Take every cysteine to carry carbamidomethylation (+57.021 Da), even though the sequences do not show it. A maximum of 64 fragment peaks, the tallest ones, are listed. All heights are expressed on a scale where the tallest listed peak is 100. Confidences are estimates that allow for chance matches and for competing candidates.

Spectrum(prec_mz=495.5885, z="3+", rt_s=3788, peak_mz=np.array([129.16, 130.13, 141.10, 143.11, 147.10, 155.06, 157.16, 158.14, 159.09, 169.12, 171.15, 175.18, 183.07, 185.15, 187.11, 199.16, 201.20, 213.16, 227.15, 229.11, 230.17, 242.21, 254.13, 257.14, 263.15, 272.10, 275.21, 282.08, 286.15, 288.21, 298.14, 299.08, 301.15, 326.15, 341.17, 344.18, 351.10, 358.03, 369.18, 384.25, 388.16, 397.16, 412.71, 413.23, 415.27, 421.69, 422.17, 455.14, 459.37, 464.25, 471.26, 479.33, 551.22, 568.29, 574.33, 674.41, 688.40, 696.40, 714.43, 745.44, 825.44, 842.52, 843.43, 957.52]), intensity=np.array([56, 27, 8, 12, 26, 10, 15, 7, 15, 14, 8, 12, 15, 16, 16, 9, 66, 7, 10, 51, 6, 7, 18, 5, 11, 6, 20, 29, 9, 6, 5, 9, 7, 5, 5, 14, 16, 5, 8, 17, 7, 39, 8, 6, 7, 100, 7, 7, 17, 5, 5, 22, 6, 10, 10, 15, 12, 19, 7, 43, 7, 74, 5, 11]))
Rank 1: EGLDLDPGNDALKK (0.99)
Modifications: none
Chemical formula: C63H105N17O24
Precursor error: -5.5 ppm
Bonds covered: 10 of 13
Precursor neutral mass: 1483.744 Da
Residues whose order the peaks leave open: E1-G2, L3-D4, A11-L12
Annotated peaks:
m/z 421.69: y8++
m/z 842.52: y8
m/z 129.16: y1-H2O
m/z 745.44: y7
m/z 397.16: b4-H2O
m/z 147.10: y1
m/z 479.33: y9++
m/z 275.21: y2
m/z 459.37: y4
m/z 187.11: b2
m/z 159.09: a2
m/z 169.12: b2-H2O
m/z 688.40: y6
m/z 957.52: y9
m/z 574.33: y5
m/z 415.27: b4
m/z 825.44: y8-NH3
m/z 272.10: a3
m/z 257.14: y2-H2O
m/z 843.43: y8 M+1

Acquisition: Organism of origin: Prymnesium parvum. Sample conditions: strain: 12B1; material: lyophilized cell pellet; extract: tryptic peptides (urea/SDS lysate). Digestion protease: trypsin. The fragmentation method was HCD, and the measurements were made on Orbitrap Fusion. MS2 resolution: low (0.5 m/z tolerance).